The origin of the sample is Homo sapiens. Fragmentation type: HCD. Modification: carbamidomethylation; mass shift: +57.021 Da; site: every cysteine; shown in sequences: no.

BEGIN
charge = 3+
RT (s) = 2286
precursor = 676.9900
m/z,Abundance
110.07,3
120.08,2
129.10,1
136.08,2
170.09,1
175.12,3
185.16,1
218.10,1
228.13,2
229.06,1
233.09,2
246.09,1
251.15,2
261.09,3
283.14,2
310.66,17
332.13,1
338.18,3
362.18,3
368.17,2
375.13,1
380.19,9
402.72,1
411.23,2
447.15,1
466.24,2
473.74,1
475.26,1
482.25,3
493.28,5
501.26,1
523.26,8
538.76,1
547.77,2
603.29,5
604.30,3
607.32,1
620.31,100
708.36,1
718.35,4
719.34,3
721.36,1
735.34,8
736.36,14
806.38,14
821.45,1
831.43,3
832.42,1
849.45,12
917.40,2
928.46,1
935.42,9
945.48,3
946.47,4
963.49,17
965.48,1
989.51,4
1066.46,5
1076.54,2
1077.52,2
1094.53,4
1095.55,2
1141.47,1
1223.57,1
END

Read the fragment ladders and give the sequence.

The neutral mass of the precursor (m/z 676.9900, 3+) is 2027.948 Da.

y series, reading in from the C-terminus, initial value water plus a proton (19.018):
y1 175.12: +156.10 = R
y2 338.18: +163.06 = Y
y3 466.24: +128.06 = Q
y4 523.26: +57.02 = G
y5 620.31: +97.05 = P
y6 735.34: +115.03 = D
y7 806.38: +71.04 = A
y8 935.42: +129.04 = E
y9 1066.46: +131.04 = M
Interval from the last y ion to the full peptide (MH+): 962.50 = an open gap

b ladder from the N-terminus, baseline proton = 1.007:
b ion 380.19: +379.18 = an open gap
b ion 493.28: +113.09 = L/I
b ion 736.36: +243.08 = a gap, perhaps D + Q, or E + N
b ion 849.45: +113.09 = L/I
b ion 963.49: +114.04 = N
b ion 1094.53: +131.04 = M
b ion 1223.57: +129.04 = E

Together the steps give {379.18}L{243.08}LNMEADPGQYR, with each open stretch written as its mass. Mass does not tell L from I, so L stands for either.

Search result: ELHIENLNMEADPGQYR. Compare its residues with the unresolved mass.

379.18: ELH, 379.186 by calculation
243.08: EN, 243.086 by calculation
Whole peptide: calculated 2027.937 Da, measured 2027.948.

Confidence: almost certain
Ions assigned: 620.31 -> y5; 963.49 -> b8; 310.66 -> y5²⁺; 806.38 -> y7; 736.36 -> b6; 849.45 -> b7; 935.42 -> y8; 380.19 -> b3; 523.26 -> y4; 735.34 -> y6; 1066.46 -> y9; 603.29 -> y5-NH3; 493.28 -> b4; 1094.53 -> b9; 946.47 -> b8-NH3; 718.35 -> b6-H2O; 261.09 -> internal ME; 831.43 -> b7-H2O; 362.18 -> b3-H2O; 604.30 -> b5-H2O; 482.25 -> b8²⁺; 338.18 -> y2; 719.34 -> b6-NH3; 110.07 -> immonium H; 175.12 -> y1; 945.48 -> b8-H2O; 136.08 -> immonium Y; 547.77 -> b9²⁺; 228.13 -> internal NL; 283.14 -> internal PGQ; 251.15 -> internal LH; 466.24 -> y3; 233.09 -> internal ME-CO; 368.17 -> y6²⁺; 917.40 -> y8-H2O; 246.09 -> internal NM; 538.76 -> b9-H2O²⁺; 473.74 -> b8-NH3²⁺; 475.26 -> b4-H2O; 832.42 -> b7-NH3; 218.10 -> internal NM-CO; 821.45 -> a7; 708.36 -> a6; 447.15 -> internal MEAD; 375.13 -> internal NME; 1223.57 -> b10; 332.13 -> internal MEA